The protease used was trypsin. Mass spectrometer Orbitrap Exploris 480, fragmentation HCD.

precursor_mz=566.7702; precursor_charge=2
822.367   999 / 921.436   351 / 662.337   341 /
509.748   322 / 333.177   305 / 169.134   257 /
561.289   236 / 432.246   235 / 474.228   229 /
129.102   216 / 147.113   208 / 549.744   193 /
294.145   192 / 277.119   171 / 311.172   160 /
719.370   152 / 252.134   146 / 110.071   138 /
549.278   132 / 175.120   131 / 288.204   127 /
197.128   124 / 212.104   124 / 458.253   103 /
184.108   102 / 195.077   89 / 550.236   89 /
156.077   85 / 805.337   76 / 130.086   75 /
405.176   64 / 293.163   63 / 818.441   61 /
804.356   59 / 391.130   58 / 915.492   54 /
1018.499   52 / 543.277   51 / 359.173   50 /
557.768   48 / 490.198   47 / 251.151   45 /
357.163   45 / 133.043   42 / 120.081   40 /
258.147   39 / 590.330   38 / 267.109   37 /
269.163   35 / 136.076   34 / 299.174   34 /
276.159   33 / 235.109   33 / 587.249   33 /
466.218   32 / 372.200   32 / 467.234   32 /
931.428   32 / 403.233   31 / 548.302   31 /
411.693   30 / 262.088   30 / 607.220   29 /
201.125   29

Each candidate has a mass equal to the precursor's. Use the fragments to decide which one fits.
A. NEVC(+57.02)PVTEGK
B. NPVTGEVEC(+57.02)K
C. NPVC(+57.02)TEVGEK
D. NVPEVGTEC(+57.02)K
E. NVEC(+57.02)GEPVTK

Choose C, NPVC(+57.02)TEVGEK. Per candidate, the matched b and y ions number 4 for A, 8 for B, 12 for C, 6 for D and 3 for E.

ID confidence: 99%
Assignments: {"147.11": "y1+", "276.16": "y2+", "333.18": "y3+", "432.25": "y4+", "561.29": "y5+", "662.34": "y6+", "822.37": "y7+", "921.44": "y8+", "1018.50": "y9+", "509.75": "y9++", "212.10": "b2+", "311.17": "b3+", "129.10": "y1-H2O+", "130.09": "y1-NH3+", "258.15": "y2-H2O+", "543.28": "y5-H2O+", "804.36": "y7-H2O+", "805.34": "y7-NH3+", "195.08": "b2-NH3+", "293.16": "b3-H2O+", "294.15": "b3-NH3+", "184.11": "a2+", "557.77": "precursor-H2O++", "169.13": "internal PV-CO", "197.13": "internal PV", "262.09": "internal C(+57.02)T", "357.16": "internal PVC(+57.02)", "391.13": "internal C(+57.02)TE", "490.20": "internal VC(+57.02)TE", "587.25": "internal PVC(+57.02)TE", "133.04": "immonium C(cam)"}